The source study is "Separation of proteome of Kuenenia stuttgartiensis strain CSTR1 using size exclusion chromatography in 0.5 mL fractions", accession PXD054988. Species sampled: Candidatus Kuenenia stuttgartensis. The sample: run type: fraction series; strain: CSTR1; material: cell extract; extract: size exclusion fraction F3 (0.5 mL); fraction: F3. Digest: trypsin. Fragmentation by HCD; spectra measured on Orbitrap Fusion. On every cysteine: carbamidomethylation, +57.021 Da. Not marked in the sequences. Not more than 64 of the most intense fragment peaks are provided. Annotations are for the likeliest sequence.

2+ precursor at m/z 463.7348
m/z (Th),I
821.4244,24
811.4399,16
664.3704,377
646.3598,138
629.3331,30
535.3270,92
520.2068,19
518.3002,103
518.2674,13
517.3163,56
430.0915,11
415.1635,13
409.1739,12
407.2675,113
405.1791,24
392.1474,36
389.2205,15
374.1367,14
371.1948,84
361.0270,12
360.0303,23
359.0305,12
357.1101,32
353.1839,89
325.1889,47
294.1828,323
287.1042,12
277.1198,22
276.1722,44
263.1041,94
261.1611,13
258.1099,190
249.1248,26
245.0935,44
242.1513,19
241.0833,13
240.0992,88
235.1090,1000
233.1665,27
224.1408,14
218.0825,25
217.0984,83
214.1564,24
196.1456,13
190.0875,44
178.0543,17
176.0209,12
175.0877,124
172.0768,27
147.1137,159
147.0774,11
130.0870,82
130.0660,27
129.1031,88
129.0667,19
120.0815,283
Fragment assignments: 235.1090 [a2] | 664.3704 [y5] | 294.1828 [y2] | 120.0815 [Imm-F] | 258.1099 [int(EQ)] | 147.1137 [y1] | 646.3598 [y5-H2O] | 407.2675 [y3] | 518.3002 [y4-NH3] | 263.1041 [b2] | 535.3270 [y4] | 353.1839 [int(EQI-H2O)] | 129.1031 [y1-H2O] | 240.0992 [int(EQ-H2O)] | 371.1948 [int(EQI)] | 130.0870 [y1-NH3] | 517.3163 [y4-H2O] | 276.1722 [y2-H2O] | 245.0935 [b2-H2O] | 392.1474 [b3] | 233.1665 [int(IF-CO)] | 249.1248 [int(FE-CO)] | 214.1564 [int(QI-CO)] | 405.1791 [int(FEQ)] | 277.1198 [int(FE)] | 520.2068 [b4] | 242.1513 [int(QI)] | 811.4399 [y6] | 389.2205 [int(QIF)] | 374.1367 [b3-H2O] | 518.2674 [int(FEQI)] | 261.1611 [int(IF)]
Candidate peptides:
1) DFEQIFK | near certain, 99%
Chemical formula: C44H63N9O13 | Calculated mass: 925.4545 Da | Precursor mass error: +0.6 ppm | Share of listed intensity explained: 85% | Bond coverage: 6 of 6 | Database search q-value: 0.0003 | Taxon: Kuenenia stuttgartiensis | Stretches of unproven order: none